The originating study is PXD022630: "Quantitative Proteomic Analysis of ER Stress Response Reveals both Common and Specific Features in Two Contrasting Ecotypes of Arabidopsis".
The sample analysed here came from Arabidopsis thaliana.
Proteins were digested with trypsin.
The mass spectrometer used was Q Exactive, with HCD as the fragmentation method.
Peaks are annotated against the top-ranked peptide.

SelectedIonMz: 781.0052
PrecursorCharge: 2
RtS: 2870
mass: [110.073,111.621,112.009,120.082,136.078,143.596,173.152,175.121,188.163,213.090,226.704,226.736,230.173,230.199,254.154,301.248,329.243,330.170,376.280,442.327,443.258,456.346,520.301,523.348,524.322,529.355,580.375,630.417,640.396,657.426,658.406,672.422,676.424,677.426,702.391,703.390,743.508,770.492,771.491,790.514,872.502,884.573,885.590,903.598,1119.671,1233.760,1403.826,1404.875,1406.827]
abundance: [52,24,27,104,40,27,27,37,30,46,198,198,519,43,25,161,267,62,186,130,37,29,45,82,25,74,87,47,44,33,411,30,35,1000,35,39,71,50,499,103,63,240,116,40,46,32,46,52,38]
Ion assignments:
y1	376.280
y2	523.348
y3	580.375
y4	677.426
y5	790.514
y6	903.598
y8	1119.671
b1	329.243
b2	442.327
b3	529.355
b4	658.406
b5	771.491
b6	884.573
b4-18	640.396
a1	301.248
a4	630.417
int(LSE)	330.170
int(LSEL)	443.258
immonium F	120.082
tag ion	230.173
b6 iso1	885.590
Rank 1: [+229.1629]-VLSELIPGFK[+229.1629] (high)
Error: +17.0 ppm
Explained intensity: 75%
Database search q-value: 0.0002
Residues the ladder does not order: none